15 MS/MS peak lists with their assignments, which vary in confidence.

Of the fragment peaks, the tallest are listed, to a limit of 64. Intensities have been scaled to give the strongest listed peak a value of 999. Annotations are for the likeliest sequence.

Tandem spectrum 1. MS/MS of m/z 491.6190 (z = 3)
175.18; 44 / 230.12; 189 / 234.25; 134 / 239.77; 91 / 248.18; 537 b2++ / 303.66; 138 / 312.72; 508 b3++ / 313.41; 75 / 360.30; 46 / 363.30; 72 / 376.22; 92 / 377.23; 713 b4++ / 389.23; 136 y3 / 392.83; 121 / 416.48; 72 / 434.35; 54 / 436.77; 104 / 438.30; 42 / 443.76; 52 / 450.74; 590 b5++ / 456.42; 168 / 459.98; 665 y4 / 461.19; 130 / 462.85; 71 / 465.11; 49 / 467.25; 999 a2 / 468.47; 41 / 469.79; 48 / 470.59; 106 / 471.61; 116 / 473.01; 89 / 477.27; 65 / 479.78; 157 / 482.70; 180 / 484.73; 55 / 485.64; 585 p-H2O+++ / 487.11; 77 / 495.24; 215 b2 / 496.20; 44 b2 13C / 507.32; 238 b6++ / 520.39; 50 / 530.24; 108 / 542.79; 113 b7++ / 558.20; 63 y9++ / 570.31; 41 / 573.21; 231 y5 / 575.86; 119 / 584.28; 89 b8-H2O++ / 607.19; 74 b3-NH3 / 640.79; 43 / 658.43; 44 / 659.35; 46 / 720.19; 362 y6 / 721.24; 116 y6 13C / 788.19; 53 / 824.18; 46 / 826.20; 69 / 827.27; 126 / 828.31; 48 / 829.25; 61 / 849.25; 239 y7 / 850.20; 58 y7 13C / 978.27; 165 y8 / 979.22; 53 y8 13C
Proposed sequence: [TMT6plex]-KHEEFIATIR (confidence 0.65) or K[TMT6plex]HEEFIATIR (confidence 0.30)

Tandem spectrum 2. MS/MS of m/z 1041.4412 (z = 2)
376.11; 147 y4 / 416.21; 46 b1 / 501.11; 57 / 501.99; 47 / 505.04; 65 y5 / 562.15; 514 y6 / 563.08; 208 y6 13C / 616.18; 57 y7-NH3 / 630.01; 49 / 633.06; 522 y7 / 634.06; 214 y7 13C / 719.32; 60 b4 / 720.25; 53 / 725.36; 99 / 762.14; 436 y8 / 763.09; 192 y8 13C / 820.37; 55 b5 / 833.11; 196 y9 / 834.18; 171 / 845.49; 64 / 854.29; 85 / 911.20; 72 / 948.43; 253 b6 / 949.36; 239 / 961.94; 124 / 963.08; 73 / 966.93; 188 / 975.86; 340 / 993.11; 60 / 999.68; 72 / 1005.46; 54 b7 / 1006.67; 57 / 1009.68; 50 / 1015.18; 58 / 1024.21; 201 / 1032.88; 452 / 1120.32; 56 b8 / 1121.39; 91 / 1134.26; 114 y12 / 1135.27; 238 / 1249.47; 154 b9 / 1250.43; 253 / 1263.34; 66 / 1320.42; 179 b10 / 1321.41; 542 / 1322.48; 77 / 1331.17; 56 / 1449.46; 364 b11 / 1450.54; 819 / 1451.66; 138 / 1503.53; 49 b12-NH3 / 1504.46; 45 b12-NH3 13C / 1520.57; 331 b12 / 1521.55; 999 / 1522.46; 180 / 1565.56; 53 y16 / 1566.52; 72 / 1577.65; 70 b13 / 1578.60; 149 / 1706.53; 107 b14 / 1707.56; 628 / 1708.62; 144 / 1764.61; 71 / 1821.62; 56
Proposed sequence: [TMT6plex]-WTSDTQGDEAEAGEGGEN (confidence 0.99)
Residues the ladder does not order: S3-D4, G15-N18

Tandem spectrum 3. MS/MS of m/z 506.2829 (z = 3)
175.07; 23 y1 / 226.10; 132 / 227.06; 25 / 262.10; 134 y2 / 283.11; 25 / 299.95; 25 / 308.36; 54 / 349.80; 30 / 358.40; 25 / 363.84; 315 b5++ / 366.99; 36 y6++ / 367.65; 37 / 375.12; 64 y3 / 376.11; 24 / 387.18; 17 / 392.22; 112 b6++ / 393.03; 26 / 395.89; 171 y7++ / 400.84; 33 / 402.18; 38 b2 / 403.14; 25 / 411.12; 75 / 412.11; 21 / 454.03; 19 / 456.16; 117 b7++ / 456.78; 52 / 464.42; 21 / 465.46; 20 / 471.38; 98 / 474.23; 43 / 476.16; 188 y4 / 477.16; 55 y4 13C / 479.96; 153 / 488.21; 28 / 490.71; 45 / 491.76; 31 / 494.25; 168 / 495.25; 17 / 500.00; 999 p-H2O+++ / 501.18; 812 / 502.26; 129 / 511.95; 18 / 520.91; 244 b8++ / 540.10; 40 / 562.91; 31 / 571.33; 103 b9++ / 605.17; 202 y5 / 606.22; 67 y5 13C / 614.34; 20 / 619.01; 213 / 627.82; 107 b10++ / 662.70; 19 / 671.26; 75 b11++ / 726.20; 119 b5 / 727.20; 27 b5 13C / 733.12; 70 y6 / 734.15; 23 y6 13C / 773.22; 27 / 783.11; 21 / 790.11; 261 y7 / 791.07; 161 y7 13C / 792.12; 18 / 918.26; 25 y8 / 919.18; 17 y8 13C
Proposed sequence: [TMT6plex]-TAVPQGQETLSR isolated at M+1 (confidence 0.99)
Residues the ladder does not order: T1-A2, V3-P4

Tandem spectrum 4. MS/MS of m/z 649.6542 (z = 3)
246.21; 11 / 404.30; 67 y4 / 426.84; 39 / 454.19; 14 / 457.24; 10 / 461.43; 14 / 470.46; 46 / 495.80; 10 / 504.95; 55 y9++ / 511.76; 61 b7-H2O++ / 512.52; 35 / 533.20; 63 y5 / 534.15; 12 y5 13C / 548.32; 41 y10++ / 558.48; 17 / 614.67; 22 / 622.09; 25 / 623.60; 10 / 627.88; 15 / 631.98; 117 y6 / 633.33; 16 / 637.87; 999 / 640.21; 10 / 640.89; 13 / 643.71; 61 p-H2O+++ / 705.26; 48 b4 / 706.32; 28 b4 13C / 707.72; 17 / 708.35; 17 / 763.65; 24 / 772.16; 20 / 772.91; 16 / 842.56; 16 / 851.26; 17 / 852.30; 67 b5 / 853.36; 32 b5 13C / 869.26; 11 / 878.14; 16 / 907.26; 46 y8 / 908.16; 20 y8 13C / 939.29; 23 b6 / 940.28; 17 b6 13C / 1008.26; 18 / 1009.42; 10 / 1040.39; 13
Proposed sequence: [TMT6plex]-NITFFSTN[Deamidated]C[Carbamidomethyl]VEGTAR (confidence 0.85)
Residues the ladder does not order: N1-F4, N8-C9, G12-R15

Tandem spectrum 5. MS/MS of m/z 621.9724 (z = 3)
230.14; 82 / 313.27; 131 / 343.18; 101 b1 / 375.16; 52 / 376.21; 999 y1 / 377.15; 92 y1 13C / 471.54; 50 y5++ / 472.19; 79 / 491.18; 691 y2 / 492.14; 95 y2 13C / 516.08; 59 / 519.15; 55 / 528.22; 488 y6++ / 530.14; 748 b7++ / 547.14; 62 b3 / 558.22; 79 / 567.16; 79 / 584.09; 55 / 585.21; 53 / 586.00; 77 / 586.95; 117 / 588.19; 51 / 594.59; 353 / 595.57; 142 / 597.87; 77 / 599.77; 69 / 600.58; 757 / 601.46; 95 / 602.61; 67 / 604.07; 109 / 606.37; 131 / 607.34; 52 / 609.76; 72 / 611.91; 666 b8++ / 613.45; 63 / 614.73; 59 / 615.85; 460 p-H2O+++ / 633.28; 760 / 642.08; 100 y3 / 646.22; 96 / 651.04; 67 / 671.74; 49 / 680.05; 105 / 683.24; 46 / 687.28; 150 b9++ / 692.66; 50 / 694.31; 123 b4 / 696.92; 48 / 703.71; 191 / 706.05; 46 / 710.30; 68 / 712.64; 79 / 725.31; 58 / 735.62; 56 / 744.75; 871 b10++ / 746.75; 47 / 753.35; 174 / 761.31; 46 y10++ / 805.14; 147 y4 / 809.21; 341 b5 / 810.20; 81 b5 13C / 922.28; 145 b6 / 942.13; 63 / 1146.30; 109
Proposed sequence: [TMT6plex]-LGM[Oxidation]FDLHYC[Trioxidation]DK[TMT6plex] (confidence 0.90)
Residues the ladder does not order: G2-M3

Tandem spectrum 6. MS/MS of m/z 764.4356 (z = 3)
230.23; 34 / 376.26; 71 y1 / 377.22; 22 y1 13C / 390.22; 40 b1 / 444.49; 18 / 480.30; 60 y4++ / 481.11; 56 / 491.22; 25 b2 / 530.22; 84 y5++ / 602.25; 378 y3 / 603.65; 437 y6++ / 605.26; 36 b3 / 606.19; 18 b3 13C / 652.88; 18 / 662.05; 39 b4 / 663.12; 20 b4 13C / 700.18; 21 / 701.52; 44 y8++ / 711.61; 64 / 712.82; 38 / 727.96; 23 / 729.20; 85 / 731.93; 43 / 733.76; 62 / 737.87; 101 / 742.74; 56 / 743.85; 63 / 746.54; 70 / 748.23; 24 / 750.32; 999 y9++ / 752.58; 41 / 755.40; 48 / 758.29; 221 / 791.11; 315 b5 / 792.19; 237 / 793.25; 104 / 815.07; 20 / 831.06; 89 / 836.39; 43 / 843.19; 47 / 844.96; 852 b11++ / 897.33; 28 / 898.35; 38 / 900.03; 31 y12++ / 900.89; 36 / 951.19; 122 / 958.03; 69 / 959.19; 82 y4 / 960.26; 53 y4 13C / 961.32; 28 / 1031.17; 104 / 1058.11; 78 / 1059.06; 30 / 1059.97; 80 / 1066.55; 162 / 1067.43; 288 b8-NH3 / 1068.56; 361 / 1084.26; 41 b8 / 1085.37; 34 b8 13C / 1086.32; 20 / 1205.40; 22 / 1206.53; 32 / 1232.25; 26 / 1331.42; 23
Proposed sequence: [TMT6plex]-C[Carbamidomethyl]TNGEPPVFVK[TMT6plex]PEK[TMT6plex] isolated at M+2 (confidence 0.50) or [TMT6plex]-C[Carbamidomethyl]TN[Deamidated]GEPPVFVK[TMT6plex]PEK[TMT6plex] isolated at M+1 (confidence 0.50)

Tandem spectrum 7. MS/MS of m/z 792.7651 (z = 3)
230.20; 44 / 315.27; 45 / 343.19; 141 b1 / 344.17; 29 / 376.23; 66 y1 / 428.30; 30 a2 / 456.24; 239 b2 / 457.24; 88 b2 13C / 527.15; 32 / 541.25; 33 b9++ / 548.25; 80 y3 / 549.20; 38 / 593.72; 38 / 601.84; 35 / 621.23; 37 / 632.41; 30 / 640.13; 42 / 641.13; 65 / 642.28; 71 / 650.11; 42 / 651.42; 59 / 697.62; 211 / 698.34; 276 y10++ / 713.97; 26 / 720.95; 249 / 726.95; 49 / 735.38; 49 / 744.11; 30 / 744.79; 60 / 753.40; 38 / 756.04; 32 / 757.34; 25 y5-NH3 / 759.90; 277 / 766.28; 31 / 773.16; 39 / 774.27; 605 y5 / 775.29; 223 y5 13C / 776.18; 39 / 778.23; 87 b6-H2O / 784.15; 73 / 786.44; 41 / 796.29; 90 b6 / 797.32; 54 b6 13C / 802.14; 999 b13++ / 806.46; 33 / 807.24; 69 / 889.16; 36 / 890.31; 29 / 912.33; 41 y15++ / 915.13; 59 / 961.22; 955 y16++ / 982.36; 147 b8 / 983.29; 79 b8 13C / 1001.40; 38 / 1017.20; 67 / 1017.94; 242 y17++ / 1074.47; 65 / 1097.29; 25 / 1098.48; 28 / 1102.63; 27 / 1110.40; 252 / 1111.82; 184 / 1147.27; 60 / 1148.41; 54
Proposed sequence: [TMT6plex]-IIPGADADVVVWDPEATK[TMT6plex] with a sodium ion in place of a proton (+21.982 Da) (unlocalised) (confidence 0.90)

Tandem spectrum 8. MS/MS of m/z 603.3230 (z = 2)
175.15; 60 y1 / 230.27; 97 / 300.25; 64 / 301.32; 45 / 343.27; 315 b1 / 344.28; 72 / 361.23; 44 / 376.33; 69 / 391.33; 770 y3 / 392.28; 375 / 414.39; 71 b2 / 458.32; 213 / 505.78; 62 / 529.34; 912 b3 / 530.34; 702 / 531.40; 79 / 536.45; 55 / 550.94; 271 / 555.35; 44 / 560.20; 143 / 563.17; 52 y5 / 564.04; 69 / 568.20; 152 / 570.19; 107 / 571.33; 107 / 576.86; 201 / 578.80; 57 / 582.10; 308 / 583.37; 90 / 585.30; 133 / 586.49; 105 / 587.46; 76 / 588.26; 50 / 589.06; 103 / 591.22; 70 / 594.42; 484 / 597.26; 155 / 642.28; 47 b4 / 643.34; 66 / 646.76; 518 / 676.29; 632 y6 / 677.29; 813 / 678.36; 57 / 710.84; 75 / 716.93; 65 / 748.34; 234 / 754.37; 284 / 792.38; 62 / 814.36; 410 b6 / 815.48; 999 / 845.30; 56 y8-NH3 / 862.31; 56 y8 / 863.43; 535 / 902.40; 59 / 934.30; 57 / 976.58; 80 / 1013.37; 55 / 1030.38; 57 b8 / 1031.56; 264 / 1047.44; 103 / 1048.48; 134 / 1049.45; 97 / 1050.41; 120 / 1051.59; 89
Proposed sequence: [TMT6plex]-LADLGDSER isolated at M+1 (confidence 0.99)
Residues the ladder does not order: G5-D6, S7-E8

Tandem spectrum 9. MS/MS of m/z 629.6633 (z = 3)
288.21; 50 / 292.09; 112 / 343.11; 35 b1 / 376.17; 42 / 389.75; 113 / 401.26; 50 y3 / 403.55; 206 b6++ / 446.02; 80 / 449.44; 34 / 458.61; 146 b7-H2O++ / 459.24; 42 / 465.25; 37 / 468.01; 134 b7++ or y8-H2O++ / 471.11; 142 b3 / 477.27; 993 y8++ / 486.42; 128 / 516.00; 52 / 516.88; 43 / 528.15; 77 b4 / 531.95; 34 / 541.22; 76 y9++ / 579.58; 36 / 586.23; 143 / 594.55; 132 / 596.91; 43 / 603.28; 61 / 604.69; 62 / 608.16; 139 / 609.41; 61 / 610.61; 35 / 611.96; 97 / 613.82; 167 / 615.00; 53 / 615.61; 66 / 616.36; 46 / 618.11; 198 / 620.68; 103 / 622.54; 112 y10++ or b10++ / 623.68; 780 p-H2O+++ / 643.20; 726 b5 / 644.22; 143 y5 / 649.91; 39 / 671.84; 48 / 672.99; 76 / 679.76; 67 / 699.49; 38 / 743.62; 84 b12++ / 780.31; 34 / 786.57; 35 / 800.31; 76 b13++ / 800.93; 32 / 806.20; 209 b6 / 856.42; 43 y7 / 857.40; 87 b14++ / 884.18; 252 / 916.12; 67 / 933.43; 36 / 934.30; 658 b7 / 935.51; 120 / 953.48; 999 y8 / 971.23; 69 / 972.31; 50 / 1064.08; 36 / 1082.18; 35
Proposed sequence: [TMT6plex]-IGAGDYQPT[Dehydrated]EQDILR (confidence 0.35) or [TMT6plex]-IGAGDYQPTEQD[Dehydrated]ILR (confidence 0.35) or [TMT6plex]-IGAGDYQPTE[Dehydrated]QDILR (confidence 0.15)

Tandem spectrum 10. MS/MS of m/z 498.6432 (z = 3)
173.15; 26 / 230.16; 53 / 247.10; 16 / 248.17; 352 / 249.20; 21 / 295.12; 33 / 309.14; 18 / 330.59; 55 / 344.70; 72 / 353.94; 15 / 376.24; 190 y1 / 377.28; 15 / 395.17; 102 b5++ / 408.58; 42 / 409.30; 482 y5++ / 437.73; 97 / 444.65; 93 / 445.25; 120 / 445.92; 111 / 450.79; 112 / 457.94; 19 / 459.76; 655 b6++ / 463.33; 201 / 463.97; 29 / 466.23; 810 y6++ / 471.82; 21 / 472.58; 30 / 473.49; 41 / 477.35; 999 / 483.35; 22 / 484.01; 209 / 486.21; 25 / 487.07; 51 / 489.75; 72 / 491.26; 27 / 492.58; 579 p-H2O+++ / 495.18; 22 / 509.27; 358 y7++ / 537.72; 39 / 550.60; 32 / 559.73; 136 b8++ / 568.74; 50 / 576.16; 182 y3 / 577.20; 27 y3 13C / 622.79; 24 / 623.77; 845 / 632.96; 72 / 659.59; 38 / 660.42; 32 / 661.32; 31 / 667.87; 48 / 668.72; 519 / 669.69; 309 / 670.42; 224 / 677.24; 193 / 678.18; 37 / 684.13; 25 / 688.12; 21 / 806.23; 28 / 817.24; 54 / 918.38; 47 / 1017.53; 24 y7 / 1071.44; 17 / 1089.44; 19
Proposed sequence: [TMT6plex]-FVSLLQEAK[TMT6plex] isolated at M+1 (confidence 0.55) or [TMT6plex]-K[TMT6plex]TETAEK[TMT6plex] (confidence 0.20)

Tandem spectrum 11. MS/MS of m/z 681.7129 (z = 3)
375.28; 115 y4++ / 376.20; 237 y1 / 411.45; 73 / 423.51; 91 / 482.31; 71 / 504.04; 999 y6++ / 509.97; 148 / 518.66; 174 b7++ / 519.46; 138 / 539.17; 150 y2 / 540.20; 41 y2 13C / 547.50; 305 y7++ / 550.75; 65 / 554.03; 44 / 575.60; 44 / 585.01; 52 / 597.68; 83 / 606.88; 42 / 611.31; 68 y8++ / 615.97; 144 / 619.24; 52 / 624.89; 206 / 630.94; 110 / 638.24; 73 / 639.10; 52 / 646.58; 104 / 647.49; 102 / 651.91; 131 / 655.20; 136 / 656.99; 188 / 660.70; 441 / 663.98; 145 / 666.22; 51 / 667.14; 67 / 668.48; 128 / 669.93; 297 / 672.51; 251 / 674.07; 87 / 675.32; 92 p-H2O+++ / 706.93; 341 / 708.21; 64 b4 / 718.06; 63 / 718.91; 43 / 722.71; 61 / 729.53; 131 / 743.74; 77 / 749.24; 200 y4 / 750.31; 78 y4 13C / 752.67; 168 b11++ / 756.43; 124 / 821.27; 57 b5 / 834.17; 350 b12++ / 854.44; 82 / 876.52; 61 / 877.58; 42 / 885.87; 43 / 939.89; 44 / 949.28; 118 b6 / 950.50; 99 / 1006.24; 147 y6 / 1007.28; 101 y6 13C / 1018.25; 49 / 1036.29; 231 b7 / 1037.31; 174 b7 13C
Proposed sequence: [TMT6plex]-VTMFLQSPC[Carbamidomethyl]PLYK[TMT6plex] isolated at M+1 (confidence 0.99)
Residues the ladder does not order: V1-F4, P8-C9, P10-L11

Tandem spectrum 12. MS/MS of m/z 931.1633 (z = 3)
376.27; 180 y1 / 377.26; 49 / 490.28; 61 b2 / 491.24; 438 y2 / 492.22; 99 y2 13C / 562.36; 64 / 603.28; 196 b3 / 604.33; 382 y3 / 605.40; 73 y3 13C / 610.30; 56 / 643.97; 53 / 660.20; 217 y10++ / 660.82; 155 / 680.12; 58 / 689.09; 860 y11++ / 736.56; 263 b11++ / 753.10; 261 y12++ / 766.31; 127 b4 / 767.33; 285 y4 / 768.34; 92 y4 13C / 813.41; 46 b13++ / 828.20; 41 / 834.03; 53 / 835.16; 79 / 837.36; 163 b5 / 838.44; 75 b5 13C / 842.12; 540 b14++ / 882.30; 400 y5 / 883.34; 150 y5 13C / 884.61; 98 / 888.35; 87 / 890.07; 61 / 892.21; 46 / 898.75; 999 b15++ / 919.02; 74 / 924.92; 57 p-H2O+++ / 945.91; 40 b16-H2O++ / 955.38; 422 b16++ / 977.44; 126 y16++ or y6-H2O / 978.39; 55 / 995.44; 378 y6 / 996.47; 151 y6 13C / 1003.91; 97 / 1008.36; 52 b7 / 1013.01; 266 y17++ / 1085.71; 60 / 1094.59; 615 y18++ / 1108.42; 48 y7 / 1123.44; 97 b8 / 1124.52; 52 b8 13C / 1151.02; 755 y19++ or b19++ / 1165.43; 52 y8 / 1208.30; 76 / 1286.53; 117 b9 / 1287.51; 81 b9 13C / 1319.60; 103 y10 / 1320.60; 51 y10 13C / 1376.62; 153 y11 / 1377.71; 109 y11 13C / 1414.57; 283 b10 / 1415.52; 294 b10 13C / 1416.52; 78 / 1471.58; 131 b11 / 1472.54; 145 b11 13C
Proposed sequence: [TMT6plex]-FLIYAGNDYQGPGGLLDYIDK[TMT6plex] isolated at M+1 (confidence 0.99)
Residues the ladder does not order: F1-L2, G6-N7, P12-G13

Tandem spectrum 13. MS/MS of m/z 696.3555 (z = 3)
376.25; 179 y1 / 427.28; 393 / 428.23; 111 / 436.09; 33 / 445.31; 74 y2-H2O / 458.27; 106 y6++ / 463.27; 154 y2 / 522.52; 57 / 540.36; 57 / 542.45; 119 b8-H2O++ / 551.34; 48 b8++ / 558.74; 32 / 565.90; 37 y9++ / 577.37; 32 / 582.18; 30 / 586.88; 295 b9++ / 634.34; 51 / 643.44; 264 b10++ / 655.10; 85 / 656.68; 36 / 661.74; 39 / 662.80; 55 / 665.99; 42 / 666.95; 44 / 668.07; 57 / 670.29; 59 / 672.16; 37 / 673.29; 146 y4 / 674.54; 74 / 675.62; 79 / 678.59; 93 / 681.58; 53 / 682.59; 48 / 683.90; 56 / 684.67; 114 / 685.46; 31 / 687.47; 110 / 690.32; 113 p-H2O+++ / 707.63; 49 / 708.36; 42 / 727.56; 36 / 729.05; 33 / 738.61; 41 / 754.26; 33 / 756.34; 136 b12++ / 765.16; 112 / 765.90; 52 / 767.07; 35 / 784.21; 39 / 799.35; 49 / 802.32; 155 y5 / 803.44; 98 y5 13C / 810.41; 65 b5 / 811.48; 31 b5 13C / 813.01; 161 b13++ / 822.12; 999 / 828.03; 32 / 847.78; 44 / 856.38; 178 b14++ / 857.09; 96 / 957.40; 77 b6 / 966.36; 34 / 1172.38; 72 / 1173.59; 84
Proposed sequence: [TMT6plex]-TC[Carbamidomethyl]GFDFSGALED[Dehydrated]ISK[TMT6plex] (confidence 0.70) or [TMT6plex]-TC[Carbamidomethyl]GFDFSGALEDIS[Dehydrated]K[TMT6plex] (confidence 0.20)

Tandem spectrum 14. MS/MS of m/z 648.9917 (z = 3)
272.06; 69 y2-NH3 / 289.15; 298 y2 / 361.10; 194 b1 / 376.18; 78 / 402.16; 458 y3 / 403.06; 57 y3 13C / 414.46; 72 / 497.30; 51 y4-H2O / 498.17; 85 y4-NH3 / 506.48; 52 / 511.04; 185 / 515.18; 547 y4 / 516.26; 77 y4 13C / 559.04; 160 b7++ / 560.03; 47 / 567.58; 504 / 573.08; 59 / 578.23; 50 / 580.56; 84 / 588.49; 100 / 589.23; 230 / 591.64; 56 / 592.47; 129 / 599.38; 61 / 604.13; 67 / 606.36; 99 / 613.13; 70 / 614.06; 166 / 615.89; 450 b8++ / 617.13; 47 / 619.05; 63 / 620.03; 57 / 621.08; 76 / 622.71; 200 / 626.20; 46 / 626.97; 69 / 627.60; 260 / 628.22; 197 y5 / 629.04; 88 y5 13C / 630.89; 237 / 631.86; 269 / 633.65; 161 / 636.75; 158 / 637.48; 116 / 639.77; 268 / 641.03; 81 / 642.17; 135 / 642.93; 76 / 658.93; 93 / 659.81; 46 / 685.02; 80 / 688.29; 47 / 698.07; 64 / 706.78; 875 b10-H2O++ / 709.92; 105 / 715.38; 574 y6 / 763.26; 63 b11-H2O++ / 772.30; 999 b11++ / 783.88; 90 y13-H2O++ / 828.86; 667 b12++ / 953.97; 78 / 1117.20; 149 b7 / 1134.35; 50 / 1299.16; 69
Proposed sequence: [TMT6plex]-MPC[Trioxidation]TEDYLSLILNR (confidence 0.80)

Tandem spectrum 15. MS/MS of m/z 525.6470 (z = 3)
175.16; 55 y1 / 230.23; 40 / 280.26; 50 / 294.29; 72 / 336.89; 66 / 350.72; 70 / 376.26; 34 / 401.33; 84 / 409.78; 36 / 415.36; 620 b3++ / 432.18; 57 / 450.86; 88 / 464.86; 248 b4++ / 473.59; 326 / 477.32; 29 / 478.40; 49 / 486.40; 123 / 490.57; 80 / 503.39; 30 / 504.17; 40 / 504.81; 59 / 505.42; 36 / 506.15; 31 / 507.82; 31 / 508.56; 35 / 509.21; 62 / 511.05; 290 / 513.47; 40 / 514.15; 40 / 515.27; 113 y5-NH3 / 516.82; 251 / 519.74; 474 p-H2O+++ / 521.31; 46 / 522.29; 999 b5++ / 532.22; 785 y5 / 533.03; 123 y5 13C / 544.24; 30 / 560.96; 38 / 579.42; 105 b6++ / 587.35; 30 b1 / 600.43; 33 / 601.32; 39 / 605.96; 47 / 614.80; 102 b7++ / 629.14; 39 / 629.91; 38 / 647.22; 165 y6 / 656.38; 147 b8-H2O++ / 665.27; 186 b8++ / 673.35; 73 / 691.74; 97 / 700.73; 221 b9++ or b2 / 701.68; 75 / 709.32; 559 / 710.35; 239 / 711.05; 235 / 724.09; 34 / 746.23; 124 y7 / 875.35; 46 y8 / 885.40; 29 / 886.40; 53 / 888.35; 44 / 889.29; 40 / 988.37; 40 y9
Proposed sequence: [TMT6plex]-K[TMT6plex]IEVN[Deamidated]NATAR (confidence 0.99)
Residues the ladder does not order: none

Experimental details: Species sampled: Mus musculus. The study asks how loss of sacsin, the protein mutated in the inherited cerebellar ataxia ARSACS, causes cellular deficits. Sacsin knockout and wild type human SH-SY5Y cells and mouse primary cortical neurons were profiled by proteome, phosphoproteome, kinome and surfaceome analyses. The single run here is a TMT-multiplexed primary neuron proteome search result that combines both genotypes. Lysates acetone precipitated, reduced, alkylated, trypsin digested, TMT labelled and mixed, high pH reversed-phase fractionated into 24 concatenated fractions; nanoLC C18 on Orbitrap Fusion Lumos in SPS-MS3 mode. Proteins were digested with trypsin. Fragmentation method: CID. Fragments were measured at unit resolution, so match them within 0.5 m/z.